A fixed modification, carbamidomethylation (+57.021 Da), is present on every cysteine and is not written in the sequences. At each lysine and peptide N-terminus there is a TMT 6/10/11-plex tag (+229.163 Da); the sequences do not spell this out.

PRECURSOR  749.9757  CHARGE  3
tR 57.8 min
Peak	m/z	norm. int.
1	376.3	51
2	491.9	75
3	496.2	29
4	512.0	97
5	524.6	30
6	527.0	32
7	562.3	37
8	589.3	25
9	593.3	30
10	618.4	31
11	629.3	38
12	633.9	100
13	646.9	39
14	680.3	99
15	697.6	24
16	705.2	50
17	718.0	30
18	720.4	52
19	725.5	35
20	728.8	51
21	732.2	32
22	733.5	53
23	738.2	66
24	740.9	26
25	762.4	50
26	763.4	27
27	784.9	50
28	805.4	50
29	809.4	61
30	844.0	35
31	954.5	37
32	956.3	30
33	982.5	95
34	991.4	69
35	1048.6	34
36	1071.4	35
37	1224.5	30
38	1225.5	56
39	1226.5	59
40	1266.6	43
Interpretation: QM(ox)ADGGWGEDFESCEER
Reliability: 99%
Lower-ranked matches: nothing close
Modifications: oxidation on M2; Calculated mass: 2246.9048 Da; Matched intensity: 34%; From protein: Lanosterol synthase (LSS, P48449); Location: 623-639; Taxon: Homo sapiens; Order not shown by the fragments: Q1-G6, C14-R17
Assignments: 496.2 = b7++; 524.6 = b8++; 589.3 = b9++; 593.3 = y4; 629.3 = y10++; 646.9 = b10++; 680.3 = y5; 720.4 = b11++; 784.9 = b12++; 805.4 = b6; 809.4 = y6; 956.3 = y7; 991.4 = b7; 1071.4 = y8

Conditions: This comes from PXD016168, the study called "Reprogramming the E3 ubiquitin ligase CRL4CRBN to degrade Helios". The sample derives from Homo sapiens. Sample conditions: run type: fraction series; strain: Jurkat; material: cells; health: T-cell acute lymphoblastic leukemia cell line; time: 4 hours; tmt channels: vehicle (DMSO) x3, ALV1 1 µM, ALV2 1 µM; fraction: 1. Digestion was done with trypsin. Instrument used: Orbitrap Fusion Lumos. Fragmentation used: CID. Fragment tolerance: 0.5 m/z.